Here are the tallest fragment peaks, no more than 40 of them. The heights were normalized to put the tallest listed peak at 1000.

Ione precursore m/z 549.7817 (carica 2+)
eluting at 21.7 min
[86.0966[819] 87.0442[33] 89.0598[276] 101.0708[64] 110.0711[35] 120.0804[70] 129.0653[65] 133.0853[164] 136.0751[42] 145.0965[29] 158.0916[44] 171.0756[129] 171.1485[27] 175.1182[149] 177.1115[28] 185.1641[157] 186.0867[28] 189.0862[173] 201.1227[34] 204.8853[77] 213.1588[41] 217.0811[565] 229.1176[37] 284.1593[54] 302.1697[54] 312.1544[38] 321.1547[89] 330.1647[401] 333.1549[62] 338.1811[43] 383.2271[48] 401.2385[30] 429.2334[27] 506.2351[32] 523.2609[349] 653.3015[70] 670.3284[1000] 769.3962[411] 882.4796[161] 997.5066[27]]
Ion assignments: {"670.3284": "y5", "86.0966": "L/I immonium", "217.0811": "b2", "769.3962": "y6", "330.1647": "b3", "523.2609": "y4", "189.0862": "a2", "882.4796": "y7", "185.1641": "internal LV-CO", "175.1182": "y1", "321.1547": "y2-NH3", "653.3015": "y5-NH3", "120.0804": "F immonium", "101.0708": "Q immonium", "333.1549": "internal FGQ", "302.1697": "a3", "158.0916": "y1-NH3", "338.1811": "y2", "136.0751": "Y immonium", "213.1588": "internal LV", "312.1544": "b3-H2O", "229.1176": "internal DL", "201.1227": "internal DL-CO", "506.2351": "y4-NH3", "401.2385": "a4", "186.0867": "internal GQ", "997.5066": "y8", "429.2334": "b4"}
Peptide: TDLVFGQYR
Reliability: very strong
Precursor error: -1.6 ppm
Matched intensity: 84%
Protein match: 2-oxoisovalerate dehydrogenase subunit alpha, mitochondrial (Bckdha, P50136)
Residues: 148-156
Organism: Mus musculus
Precursor neutral mass: 1097.549 Da

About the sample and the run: The sample was taken from Mus musculus. Sample conditions: treatment: anti-DBT antibody pull-down. The protease here was trypsin. Fragmentation was carried out by HCD, with Q Exactive as the instrument.